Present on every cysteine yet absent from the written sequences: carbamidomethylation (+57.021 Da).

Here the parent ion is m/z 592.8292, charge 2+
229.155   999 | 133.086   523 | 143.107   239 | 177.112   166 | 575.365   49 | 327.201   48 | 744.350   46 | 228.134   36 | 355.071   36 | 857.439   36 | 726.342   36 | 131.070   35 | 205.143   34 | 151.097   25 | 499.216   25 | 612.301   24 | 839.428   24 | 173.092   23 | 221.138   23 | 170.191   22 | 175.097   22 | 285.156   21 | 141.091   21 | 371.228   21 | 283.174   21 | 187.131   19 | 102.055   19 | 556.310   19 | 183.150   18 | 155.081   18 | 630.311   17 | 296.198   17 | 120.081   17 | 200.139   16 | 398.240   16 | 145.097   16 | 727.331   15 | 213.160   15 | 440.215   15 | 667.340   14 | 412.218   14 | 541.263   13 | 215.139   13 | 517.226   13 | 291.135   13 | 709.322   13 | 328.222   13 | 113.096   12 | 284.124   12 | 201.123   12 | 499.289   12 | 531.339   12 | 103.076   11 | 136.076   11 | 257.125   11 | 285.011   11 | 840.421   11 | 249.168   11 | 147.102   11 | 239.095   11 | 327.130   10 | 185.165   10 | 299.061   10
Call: ATEGTGINIVPL
ID confidence: 99%
Molecular formula: C52H89N13O18 | Intensity explained: 49% | Residues the ladder does not order: A1-T2, E3-G6, P11-L12
Marked peaks: 229.155 [y2 +PL] | 328.222 [y3 +V] | 173.092 [b2 +AT] | 517.226 [b6] | 630.311 [b7 +I] | 744.350 [b8 +N] | 857.439 [b9 +I] | 155.081 [b2-H2O] | 284.124 [b3-H2O] | 499.216 [b6-H2O] | 612.301 [b7-H2O] | 726.342 [b8-H2O] | 727.331 [b8-NH3] | 839.428 [b9-H2O] | 145.097 [a2] | 185.165 [internal IV-CO] | 200.139 [internal IN-CO] | 213.160 [internal IV] | 228.134 [internal IN] | 285.156 [internal GIN] | 327.201 [internal NIV] | 398.240 [internal GINI] | 102.055 [E immonium]

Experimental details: Proteins were subjected to digestion with trypsin. Data were collected with HCD fragmentation on Q Exactive HF.